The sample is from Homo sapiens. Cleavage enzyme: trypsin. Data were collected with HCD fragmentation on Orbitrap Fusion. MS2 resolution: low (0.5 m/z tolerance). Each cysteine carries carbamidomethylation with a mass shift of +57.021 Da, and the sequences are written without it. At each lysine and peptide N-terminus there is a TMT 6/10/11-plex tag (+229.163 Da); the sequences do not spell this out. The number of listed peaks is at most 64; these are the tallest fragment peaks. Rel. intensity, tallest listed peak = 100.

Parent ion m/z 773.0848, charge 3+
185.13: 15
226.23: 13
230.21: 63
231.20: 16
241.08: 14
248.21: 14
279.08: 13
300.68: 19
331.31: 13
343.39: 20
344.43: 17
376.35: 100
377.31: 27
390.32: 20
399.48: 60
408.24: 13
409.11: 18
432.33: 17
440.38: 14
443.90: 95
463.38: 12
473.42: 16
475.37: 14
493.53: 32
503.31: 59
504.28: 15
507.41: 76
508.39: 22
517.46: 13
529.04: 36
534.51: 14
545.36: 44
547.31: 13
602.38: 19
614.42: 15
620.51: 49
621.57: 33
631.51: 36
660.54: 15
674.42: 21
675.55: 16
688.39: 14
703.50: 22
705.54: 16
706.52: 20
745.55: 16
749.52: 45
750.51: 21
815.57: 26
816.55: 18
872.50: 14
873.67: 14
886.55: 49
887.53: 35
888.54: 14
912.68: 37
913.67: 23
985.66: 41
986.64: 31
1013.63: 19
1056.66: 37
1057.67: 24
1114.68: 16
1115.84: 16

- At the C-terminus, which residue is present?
  Residue: lysine (K).

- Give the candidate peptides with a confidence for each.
  CIPSQAVAFTTYELMK, 99%

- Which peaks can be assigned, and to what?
  376.35 (y1) | 377.31 (y1 M+1) | 390.32 (b1) | 475.37 (a2) | 503.31 (b2) | 504.28 (b2 M+1) | 507.41 (y2) | 508.39 (y2 M+1) | 529.04 (b8^2+) | 602.38 (b9^2+ or y3-18) | 620.51 (y3) | 631.51 (y8^2+) | 703.50 (b11^2+) | 749.52 (y4) | 750.51 (y4 M+1) | 815.57 (b5) | 886.55 (b6) | 887.53 (b6 M+1) | 912.68 (y5) | 913.67 (y5 M+1) | 985.66 (b7) | 986.64 (b7 M+1) | 1013.63 (y6) | 1056.66 (b8) | 1057.67 (b8 M+1) | 1114.68 (y7)

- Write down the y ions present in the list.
  y1, y2, y3, y4, y5, y6, y7 and y8.